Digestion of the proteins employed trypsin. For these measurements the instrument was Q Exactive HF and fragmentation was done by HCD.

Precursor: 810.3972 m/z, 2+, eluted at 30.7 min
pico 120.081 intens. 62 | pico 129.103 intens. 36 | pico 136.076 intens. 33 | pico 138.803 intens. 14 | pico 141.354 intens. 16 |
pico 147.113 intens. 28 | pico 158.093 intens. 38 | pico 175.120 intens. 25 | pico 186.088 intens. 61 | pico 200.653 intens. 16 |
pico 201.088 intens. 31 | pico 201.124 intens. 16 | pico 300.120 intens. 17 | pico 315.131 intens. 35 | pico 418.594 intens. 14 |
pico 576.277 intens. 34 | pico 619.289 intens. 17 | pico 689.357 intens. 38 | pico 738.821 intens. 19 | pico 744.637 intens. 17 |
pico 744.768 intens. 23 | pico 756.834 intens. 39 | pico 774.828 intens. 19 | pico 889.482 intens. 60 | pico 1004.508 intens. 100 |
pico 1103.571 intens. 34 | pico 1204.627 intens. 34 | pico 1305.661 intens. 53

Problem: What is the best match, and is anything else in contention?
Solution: NAETTVDSLLSQGER
Certainty: 99%

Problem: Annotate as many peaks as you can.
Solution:
- 158.09: a2
- 175.12: y1
- 186.09: b2
- 201.09: internal AE
- 201.12: internal TV
- 315.13: b3
- 576.28: y5
- 689.36: y6
- 889.48: y8
- 1004.51: y9
- 1103.57: y10
- 1204.63: y11
- 1305.66: y12

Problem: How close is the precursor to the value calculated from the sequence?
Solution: The m/z calculates to 810.3972, so the error is 0.0 ppm.

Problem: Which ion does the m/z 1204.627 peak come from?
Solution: Peak at m/z 1204.627, assigned y11: the last 11 residues (TVDSLLSQGER), charge 1+.

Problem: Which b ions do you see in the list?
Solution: b2 and b3.

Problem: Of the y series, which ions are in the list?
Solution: y1, y5, y6, y8, y9, y10, y11 and y12.